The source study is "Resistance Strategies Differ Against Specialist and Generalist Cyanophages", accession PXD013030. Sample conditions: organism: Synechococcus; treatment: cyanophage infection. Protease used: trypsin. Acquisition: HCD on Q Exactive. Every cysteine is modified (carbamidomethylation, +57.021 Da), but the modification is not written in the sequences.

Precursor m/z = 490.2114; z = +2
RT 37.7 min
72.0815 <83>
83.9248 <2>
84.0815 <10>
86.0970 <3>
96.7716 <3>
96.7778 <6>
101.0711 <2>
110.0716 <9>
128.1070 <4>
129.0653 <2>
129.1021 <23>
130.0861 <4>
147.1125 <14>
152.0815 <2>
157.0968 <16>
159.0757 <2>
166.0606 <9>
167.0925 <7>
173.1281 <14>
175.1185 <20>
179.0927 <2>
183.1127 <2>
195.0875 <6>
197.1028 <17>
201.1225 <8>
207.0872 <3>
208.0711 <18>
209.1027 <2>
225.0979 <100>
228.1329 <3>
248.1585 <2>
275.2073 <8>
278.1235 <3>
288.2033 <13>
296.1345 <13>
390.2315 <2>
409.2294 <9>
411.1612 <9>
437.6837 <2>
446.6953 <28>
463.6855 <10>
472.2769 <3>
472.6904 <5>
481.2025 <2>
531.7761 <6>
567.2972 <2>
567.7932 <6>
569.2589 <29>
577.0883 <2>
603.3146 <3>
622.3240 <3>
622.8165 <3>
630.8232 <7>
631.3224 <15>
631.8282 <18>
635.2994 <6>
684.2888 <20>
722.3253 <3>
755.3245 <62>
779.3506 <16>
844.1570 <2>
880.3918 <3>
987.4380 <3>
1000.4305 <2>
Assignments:
175.1185  y1 +R
409.2294  y3 +PH
569.2589  y4 +C
684.2888  y5 +D
755.3245  y6 +A
446.6953  y7^2 +H
225.0979  b2 +SH
296.1345  b3 +A
411.1612  b4 +D
207.0872  b2-H2O
278.1235  b3-H2O
197.1028  a2
481.2025  parent-H2O^2
209.1027  int HA
110.0716  H immonium
Top candidate: SHADCPHR (99%)
Formula: C38H58N16O13S; Calculated monoisotopic mass: 978.4090 Da; Mass error: -0.8 ppm; Matched intensity: 46%; Bond coverage: 6 of 7; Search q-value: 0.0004; Order taken from the database: P6-H7